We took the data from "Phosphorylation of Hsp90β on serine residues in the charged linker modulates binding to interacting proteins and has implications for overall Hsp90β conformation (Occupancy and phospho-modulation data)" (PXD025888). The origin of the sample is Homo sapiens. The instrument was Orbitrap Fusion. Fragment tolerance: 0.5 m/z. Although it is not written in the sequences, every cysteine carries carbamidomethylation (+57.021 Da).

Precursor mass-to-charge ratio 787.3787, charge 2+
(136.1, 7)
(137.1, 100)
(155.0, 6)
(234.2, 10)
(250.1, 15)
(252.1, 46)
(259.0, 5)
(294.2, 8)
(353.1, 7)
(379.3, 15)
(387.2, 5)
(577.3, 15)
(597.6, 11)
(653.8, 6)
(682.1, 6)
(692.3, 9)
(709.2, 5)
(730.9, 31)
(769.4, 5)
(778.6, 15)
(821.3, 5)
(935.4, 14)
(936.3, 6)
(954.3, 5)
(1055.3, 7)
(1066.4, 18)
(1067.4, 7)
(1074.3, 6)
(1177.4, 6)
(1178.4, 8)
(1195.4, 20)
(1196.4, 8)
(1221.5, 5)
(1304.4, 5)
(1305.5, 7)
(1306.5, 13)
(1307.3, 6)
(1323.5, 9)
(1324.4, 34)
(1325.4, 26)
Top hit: IK[Label:13C(6)15N(2)]EEMNEDHSTPK[Label:13C(6)15N(2)], almost certain
Modified residues: a heavy SILAC label on K2 and a heavy SILAC label on K13 | Molecular formula: C52[13C]12H104N14[15N]4O25S | Monoisotopic mass: 1572.7425 Da | Matched intensity: 85% | Backbone bonds with an ion: 11 of 12 | Source protein: Serine/threonine-protein kinase TAO3 (TAOK3, Q9H2K8) | Position in protein: 563-575 | Observed mass: 1572.743 Da
Assigned peaks:
(136.1, 7) unassigned
(137.1, 100) y1-H2O
(155.0, 6) y1
(234.2, 10) y2-H2O
(250.1, 15) b2
(252.1, 46) y2
(259.0, 5) unassigned
(294.2, 8) unassigned
(353.1, 7) y3
(379.3, 15) b3
(387.2, 5) unassigned
(577.3, 15) y5
(597.6, 11) unassigned
(653.8, 6) y11-H2O++
(682.1, 6) unassigned
(692.3, 9) y6
(709.2, 5) unassigned
(730.9, 31) y12++
(769.4, 5) unassigned
(778.6, 15) p-H2O++
(821.3, 5) y7
(935.4, 14) y8
(936.3, 6) y8 M+1
(954.3, 5) unassigned
(1055.3, 7) unassigned
(1066.4, 18) y9
(1067.4, 7) y9 M+1
(1074.3, 6) unassigned
(1177.4, 6) y10-H2O
(1178.4, 8) y10-NH3
(1195.4, 20) y10
(1196.4, 8) y10 M+1
(1221.5, 5) b10
(1304.4, 5) b11-H2O
(1305.5, 7) b11-NH3
(1306.5, 13) y11-H2O
(1307.3, 6) y11-H2O M+1
(1323.5, 9) unassigned
(1324.4, 34) y11
(1325.4, 26) y11 M+1